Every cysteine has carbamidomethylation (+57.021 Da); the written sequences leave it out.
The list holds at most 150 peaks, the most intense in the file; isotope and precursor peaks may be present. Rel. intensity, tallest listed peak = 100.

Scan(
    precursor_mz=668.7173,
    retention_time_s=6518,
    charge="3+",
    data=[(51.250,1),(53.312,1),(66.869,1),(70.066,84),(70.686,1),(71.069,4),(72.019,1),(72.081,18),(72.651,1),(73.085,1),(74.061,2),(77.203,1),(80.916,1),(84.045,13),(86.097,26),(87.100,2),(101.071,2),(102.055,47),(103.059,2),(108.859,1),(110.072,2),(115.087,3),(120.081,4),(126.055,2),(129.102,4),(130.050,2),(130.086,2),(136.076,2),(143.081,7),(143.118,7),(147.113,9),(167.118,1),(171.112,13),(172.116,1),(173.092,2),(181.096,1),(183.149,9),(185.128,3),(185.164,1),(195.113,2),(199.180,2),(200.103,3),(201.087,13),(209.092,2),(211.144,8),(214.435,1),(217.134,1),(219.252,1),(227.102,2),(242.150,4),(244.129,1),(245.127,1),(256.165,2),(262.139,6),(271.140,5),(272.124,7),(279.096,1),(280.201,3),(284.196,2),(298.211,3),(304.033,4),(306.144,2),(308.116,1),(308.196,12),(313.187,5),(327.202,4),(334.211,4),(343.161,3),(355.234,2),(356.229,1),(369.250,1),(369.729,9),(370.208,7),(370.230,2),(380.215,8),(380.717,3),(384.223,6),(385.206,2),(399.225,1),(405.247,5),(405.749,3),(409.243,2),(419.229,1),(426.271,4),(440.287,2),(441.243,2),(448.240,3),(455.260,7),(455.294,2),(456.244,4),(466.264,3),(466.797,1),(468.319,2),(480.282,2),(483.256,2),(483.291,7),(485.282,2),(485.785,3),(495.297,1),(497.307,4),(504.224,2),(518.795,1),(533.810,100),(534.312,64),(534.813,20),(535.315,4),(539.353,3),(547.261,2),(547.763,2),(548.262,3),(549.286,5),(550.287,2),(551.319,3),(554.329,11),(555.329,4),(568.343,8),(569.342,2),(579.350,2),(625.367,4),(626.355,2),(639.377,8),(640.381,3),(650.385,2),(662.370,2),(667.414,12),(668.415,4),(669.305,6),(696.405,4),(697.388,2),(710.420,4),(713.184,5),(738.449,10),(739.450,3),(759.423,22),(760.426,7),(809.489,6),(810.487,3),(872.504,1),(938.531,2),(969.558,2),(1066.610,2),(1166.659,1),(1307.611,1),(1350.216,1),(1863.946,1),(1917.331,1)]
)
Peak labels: 147.113 -> y1 +K, 74.061 -> y1^2+, 262.139 -> y2 +D, 448.240 -> y4 +SV, 549.286 -> y5 +T, 662.370 -> y6 +I, 759.423 -> y7 +P, 380.215 -> y7^2+, 872.504 -> y8 +L, 969.558 -> y9 +P, 485.282 -> y9^2+, 1066.610 -> y10 +P, 533.810 -> y10^2+, 171.112 -> b2 +VA, 242.150 -> b3 +A, 370.208 -> b4 +Q, 483.291 -> b5 +I, 554.329 -> b6 +A, 738.449 -> b8 +LA, 809.489 -> b9 +A, 938.531 -> b10 +E, 129.102 -> y1-H2O, 130.086 -> y1-NH3, 244.129 -> y2-H2O, 466.264 -> b5-NH3, 650.385 -> b7-NH3, 143.118 -> a2, 455.294 -> a5, 115.087 -> int. AA-CO, 143.081 -> int. AA, 167.118 -> int. PP-CO, 173.092 -> int. AE-CO, 183.149 -> int. PL-CO, 185.128 -> int. IA, 195.113 -> int. PP, 200.103 -> int. AQ, 201.087 -> int. AE, 209.092 -> int. EP-H2O, 211.144 -> int. PL, 227.102 -> int. EP, 256.165 -> int. ALA, 271.140 -> int. AAQ, 272.124 -> int. AAE, 298.211 -> int. IAL, 308.196 -> int. PPL, 313.187 -> int. AQI, 327.202 -> int. ALAA, 369.250 -> int. IALA, 384.223 -> int. AAQI, 385.206 -> int. LAAE, 399.225 -> int. PITS, 405.247 -> int. PPLP, 426.271 -> int. QIAL, 70.066 -> immonium P, 72.081 -> immonium V, 84.045 -> immonium E-H2O, 86.097 -> immonium L/I, 101.071 -> immonium Q, 102.055 -> immonium E, 71.069 -> immonium P isotope, 73.085 -> immonium V isotope, 87.100 -> immonium L/I isotope, 103.059 -> immonium E isotope, 172.116 -> b2 isotope, 380.717 -> y7^2+ isotope, 534.312 -> y10^2+ isotope, 534.813 -> y10^2+ 2nd isotope, 535.315 -> y10^2+ 3rd isotope, 550.287 -> y5 isotope, 555.329 -> b6 isotope, 739.450 -> b8 isotope, 760.426 -> y7 isotope, 810.487 -> b9 isotope
Hits: {"VAAQIALAAEPPLPITSVDK": "secure, 99%"}
Modified residues: none
Chemical formula: C91H154N22O28
Mass error: -0.1 ppm
Share of listed intensity explained: 78%
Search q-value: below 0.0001
From protein: 3-isopropylmalate dehydrogenase (CNAG_00450, J9VE48)
Residues: 173-192
Neutral mass: 2003.130 Da
Order not fixed by the main ion series: V1-A2, L7-A8, S17-V18

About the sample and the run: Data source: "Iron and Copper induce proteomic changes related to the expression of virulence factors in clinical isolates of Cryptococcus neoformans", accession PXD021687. The biological source of the sample is Cryptococcus neoformans VNI. Experimental condition: strain: clinical isolate 2807 (VNI); material: cytoplasmic protein extract of yeast cells; medium: minimal medium. Cleavage enzyme: trypsin. The mass spectrometer was Q Exactive HF.